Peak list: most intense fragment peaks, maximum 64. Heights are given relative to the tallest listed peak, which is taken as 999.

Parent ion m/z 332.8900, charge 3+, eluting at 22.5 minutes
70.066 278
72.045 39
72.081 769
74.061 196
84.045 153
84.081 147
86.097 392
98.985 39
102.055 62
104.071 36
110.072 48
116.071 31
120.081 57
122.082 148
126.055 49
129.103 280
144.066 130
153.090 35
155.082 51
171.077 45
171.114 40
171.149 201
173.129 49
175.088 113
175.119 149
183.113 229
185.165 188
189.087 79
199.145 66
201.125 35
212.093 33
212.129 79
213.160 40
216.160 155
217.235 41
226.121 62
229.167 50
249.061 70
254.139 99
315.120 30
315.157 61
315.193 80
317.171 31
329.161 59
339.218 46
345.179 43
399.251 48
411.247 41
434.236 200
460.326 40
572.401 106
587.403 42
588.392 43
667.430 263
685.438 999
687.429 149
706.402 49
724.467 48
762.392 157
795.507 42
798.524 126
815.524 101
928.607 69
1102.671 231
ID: VVIPQKKGK
Match confidence: 95%
Modified residues: none
Molecular formula: C46H85N13O11
Calculated monoisotopic mass: 995.6492 Da
Share of listed intensity explained: 46%
Bonds covered: 4 of 8
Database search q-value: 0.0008
Source protein: Nucleolin (NCL, P19338)
Location: 46-54
Order not shown by the fragments: P4-Q5, K6-G8
Identified fragments: 70.066 (Imm-P) | 72.081 (Imm-V) | 74.061 (y1++) | 84.045 (Imm-Q-NH3) | 84.081 (Imm-K-NH3) | 86.097 (Imm-L/I) | 129.103 (y1-H2O) | 171.149 (a2) | 199.145 (b2) | 460.326 (y4) | 685.438 (y6) | 798.524 (y7)

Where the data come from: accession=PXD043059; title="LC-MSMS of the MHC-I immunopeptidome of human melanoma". The sample is from Homo sapiens. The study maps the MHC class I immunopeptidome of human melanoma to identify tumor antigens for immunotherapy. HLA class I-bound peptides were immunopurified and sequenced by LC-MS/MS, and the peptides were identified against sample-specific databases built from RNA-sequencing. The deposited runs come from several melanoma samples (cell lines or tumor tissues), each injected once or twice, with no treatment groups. Sample conditions: extract: MHC class I immunoprecipitated peptides. Keep in mind that nobody digested this sample with a protease before measuring it. Spectra from orbitrap.